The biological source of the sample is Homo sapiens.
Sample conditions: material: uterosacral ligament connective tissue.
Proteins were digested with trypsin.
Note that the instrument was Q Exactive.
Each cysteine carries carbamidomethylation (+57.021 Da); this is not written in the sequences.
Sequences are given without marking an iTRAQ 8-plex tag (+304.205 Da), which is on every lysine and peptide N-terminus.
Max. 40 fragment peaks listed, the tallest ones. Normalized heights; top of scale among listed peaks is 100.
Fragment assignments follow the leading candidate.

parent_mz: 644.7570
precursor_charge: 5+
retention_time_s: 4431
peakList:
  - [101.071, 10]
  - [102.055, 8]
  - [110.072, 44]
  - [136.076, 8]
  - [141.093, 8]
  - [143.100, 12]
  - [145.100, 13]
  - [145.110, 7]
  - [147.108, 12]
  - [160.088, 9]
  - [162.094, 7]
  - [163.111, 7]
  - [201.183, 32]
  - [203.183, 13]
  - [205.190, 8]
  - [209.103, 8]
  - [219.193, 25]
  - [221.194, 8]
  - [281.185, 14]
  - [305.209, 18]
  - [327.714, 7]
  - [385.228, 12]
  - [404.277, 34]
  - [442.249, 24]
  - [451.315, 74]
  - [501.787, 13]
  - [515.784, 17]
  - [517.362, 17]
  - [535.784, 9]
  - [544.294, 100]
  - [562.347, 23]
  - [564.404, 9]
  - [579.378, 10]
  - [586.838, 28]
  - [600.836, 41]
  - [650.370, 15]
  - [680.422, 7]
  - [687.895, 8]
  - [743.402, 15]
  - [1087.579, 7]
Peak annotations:
- y1 +K, 451.315
- y2 +Q, 579.378
- y3 +T, 680.422
- b1 +V, 404.277
- b2 +I, 517.362
- b3^2 +H, 327.714
- b4^2 +D, 385.228
- b5^2 +N, 442.249
- b6^2 +F, 515.784
- b7 +G, 1087.579
- b7^2, 544.294
- b8^2 +I, 600.836
- b9^2 +V, 650.370
- b11^2 +EG, 743.402
- y2-NH3, 562.347
- b7-NH3^2, 535.784
- int(HA), 209.103
- imm Q, 101.071
- imm E, 102.055
- imm H, 110.072
- whole tag, 305.209
Shortlist:
  VIHDNFGIVEGLM[Oxidation]TTVHAITATQK | 98%
Molecular formula: C129[13C]14H235N37[15N]2O42S; Monoisotopic mass: 3218.7583 Da; Precursor error: -3.0 ppm; Explained intensity: 68%; Cleavages seen: 13 of 23; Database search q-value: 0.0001; Protein: Glyceraldehyde-3-phosphate dehydrogenase (GAPDH, P04406); Protein positions: 163-186; Order taken from the database: E10-G11, L12-A21